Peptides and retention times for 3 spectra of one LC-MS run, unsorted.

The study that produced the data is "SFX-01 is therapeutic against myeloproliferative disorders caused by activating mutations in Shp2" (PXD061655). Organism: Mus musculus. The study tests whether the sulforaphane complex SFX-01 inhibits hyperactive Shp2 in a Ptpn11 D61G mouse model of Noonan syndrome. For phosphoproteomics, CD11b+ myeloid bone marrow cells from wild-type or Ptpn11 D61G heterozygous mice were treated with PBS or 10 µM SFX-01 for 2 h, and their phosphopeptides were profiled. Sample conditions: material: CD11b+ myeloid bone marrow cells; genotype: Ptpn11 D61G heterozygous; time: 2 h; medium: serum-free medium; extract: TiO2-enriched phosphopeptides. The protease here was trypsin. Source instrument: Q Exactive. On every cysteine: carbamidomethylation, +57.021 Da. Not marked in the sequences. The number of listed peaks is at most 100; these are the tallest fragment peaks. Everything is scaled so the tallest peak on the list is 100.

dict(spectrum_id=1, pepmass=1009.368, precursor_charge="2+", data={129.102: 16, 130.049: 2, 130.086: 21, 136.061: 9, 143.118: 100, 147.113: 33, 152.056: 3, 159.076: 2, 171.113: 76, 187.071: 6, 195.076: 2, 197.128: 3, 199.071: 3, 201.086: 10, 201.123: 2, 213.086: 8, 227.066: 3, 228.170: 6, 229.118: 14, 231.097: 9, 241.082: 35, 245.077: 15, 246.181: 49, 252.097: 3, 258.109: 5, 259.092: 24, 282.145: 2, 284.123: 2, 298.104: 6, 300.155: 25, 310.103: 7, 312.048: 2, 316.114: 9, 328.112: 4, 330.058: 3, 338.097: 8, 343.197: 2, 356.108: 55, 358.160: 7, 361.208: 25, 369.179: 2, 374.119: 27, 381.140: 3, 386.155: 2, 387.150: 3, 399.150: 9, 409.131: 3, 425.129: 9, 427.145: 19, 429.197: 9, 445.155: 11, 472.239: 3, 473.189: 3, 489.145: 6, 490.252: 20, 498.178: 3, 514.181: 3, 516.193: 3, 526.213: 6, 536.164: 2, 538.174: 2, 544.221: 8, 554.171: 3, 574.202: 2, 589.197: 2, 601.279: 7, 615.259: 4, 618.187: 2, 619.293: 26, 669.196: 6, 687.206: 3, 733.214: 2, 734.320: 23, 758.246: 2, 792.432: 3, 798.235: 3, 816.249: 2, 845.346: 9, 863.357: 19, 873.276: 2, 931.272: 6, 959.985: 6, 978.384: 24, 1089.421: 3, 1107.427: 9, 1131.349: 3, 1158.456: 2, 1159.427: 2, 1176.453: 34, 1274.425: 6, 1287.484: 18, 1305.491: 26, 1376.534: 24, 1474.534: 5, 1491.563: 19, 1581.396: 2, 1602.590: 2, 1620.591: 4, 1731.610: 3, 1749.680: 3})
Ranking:
  AVEEDAES(+79.97)EDEDEEDVK - 99%
Annotation:
143.118  a2
171.113  b2
356.108  internal EED-18
246.181  y2
241.082  internal EE-18
1176.453  y10-98
147.113  y1
374.119  internal EED
1305.491  y11-98
619.293  y5
300.155  b3
361.208  y3
1376.534  y12-98
978.384  y8
259.092  internal EE
734.320  y6
130.086  y1-17
490.252  y4
863.357  y7
1491.563  y13-98
129.102  y1-18
245.077  internal ED
229.118  internal VE
445.155  internal EEDA
201.086  internal AE
1107.427  y9
231.097  internal EE-28
845.346  y7-18
316.114  internal EDA
429.197  b4
544.221  b5
601.279  y5-18
358.160  internal VEE
489.145  internal EDED
187.071  internal DA
526.213  b5-18
1274.425  y10
228.170  y2-18
298.104  internal EDA-18
1620.591  y14-98
615.259  b6
1089.421  y9-18
472.239  y4-18
227.066  internal ED-18
473.189  internal VEED
282.145  b3-18
201.123  internal VE-28
343.197  y3-18
159.076  internal DA-28
Elution time: 34.5 minutes

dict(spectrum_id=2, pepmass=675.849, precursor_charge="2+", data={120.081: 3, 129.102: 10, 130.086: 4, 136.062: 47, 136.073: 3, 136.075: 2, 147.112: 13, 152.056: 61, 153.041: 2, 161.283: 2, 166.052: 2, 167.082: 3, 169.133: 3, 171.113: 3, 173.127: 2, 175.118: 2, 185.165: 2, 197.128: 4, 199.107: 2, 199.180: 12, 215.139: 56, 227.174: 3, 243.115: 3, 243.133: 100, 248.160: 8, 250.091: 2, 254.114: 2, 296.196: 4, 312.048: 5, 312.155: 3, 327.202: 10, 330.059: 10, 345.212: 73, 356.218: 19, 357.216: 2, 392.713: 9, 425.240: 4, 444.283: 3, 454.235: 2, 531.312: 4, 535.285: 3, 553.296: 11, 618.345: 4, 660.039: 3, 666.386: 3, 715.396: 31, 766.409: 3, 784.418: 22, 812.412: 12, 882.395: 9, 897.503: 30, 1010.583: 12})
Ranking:
  LEIIS(+79.97)PSSVPTK - 99%
Annotation:
243.133  b2
345.212  y3
215.139  a2
715.396  y7
897.503  y9-98
784.418  y8-98
356.218  b3
147.112  y1
1010.583  y10-98
199.180  internal II-28
129.102  y1-18
327.202  y3-18
392.713  y8-98^2+
882.395  y8
248.160  y2
618.345  y6
197.128  internal VP
130.086  y1-17
531.312  y5
227.174  internal II
444.283  y4
171.113  internal PT-28
169.133  internal VP-28
199.107  internal PT
Elution time: 52.6 minutes

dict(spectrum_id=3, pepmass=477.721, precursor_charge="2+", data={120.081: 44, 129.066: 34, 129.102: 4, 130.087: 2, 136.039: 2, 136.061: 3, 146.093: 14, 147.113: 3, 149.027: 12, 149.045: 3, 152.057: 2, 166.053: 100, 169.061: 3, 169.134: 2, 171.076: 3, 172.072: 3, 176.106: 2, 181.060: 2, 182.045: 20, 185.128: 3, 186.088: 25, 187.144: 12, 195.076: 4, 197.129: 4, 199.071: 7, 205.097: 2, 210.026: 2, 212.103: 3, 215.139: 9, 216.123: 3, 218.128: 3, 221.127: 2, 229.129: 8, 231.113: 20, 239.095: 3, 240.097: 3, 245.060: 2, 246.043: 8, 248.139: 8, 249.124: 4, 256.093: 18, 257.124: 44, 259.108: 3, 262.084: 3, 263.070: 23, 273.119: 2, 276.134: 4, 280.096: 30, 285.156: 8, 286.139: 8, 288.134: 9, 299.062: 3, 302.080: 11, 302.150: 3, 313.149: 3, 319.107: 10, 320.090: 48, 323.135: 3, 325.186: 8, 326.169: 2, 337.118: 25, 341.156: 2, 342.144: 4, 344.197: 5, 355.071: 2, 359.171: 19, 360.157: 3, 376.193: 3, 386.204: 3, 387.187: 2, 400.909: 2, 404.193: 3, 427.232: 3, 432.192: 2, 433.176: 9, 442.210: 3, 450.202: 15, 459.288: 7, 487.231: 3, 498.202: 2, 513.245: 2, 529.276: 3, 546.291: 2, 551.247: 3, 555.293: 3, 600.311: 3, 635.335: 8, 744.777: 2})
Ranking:
  AGQFTLGNM(+15.99) - 99%
Annotation:
166.053  y1
320.090  y3-17
120.081  F immonium
257.124  b3
129.066  b2
280.096  y2
337.118  y3
186.088  internal GQ
263.070  y2-17
231.113  internal FT-18
450.202  y4
187.144  internal TL-28
319.107  y3-18
215.139  internal TL
433.176  y4-17
229.129  a3
285.156  internal LGN
248.139  internal QF-28
276.134  internal QF
197.129  internal TL-18
249.124  internal FT
240.097  b3-17
404.193  b4
600.311  b6-18
262.084  y2-18
172.072  internal GN
386.204  y4-64
487.231  b5-18
551.247  y5
273.119  y3-64
432.192  y4-18
221.127  internal FT-28
Elution time: 46.3 minutes